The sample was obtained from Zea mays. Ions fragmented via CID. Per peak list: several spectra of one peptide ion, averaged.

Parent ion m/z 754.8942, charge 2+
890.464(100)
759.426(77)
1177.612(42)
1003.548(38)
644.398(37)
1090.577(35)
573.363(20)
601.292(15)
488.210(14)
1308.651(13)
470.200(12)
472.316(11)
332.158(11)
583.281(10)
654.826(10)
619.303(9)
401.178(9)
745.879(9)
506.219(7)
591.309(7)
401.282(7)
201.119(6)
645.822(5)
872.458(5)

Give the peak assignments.
401.282 = y3+ +LLR, 472.316 = y4+ +A, 573.363 = y5+ +T, 644.398 = y6+ +A, 759.426 = y7+ +D, 890.464 = y8+ +M, 1003.548 = y9+ +L, 1090.577 = y10+ +S, 1177.612 = y11+ +S, 1308.651 = y12+ +M, 654.826 = y12++, 201.119 = b2+ +SL, 332.158 = b3+ +M, 506.219 = b5+ +SS, 619.303 = b6+ +L, 872.458 = y8-H2O+, 645.822 = y12-H2O++, 401.178 = b4-H2O+, 488.210 = b5-H2O+, 601.292 = b6-H2O+, 591.309 = a6+, 745.879 = precursor-H2O++

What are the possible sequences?
#1 SLMSSLMDATALLR: 99%

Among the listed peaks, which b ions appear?
b2, b3, b5 and b6.

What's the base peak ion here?
m/z 890.464 is assigned as y8+, that is, the last 8 residues (MDATALLR), charge 1+.

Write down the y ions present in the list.
y3, y4, y5, y6, y7, y8, y9, y10, y11 and y12.

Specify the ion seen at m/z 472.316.
Identity of m/z 472.316: y4+ - the last 4 residues (ALLR), charge 1+.